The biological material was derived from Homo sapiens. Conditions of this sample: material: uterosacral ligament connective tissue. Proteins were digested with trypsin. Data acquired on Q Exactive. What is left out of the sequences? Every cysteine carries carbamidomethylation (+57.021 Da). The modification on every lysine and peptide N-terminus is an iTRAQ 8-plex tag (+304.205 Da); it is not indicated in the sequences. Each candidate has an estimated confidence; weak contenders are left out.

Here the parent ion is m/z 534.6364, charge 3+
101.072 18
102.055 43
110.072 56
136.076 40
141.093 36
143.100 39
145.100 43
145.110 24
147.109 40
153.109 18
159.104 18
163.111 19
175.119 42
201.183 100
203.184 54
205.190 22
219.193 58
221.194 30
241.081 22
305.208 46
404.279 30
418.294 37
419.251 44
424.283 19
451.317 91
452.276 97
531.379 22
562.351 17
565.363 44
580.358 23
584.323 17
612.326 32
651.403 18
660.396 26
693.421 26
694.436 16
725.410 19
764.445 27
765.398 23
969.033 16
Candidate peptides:
- FLQEEAEK | 99%
Precursor mass error: -3.0 ppm; Matched intensity: 27%; Bond coverage: 5 of 7; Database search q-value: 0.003; From protein: Plectin (PLEC, Q15149); Residues: 2402-2409; Precursor neutral mass: 1600.887 Da
Assignments:
* 451.317 = y1 +K
* 580.358 = y2 +E
* 452.276 = b1 +F
* 565.363 = b2 +L
* 693.421 = b3 +Q
* 562.351 = y2-H2O
* 424.283 = a1
* 101.072 = Q immonium
* 102.055 = E immonium